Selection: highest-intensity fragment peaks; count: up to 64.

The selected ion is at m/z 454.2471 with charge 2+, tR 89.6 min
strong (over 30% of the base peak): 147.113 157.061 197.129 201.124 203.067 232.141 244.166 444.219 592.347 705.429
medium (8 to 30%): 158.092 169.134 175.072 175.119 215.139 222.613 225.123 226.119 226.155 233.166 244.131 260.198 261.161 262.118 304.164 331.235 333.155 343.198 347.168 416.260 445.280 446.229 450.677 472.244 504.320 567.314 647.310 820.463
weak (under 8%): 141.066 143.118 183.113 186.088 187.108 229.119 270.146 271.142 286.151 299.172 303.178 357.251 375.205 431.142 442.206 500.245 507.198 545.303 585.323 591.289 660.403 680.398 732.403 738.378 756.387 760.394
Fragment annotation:
592.35 → y5
147.11 → y1
705.43 → y6
203.07 → b2
175.07 → a2
445.28 → y4
333.16 → FNA internal
260.20 → y2
331.24 → y3
820.46 → y7
375.21 → LFN internal
299.17 → NAL internal
Suggested sequence: SDLFNALK (confidence 99%)
PTMs: none
Formula: C41H66N10O13
Monoisotopic mass: 906.4811 Da
Precursor error: -1.6 ppm
Stretches of unproven order: none
Looks chimeric with: KDVEINGVFIPK (3+, m/z 453.59): b2 244.13, y2 244.17, b3 343.20, y3 357.25, b4 472.24, y4 504.32, b5 585.32, b7 756.39

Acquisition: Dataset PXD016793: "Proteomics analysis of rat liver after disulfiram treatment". Species sampled: Rattus norvegicus. Experimental condition: strain: Sprague-Dawley; material: liver; treatment: disulfiram; dose: 100 mg/kg body weight; medium: standard diet; time: 12 weeks. Digestion enzyme: trypsin. Fragmentation by HCD; spectra measured on Q Exactive.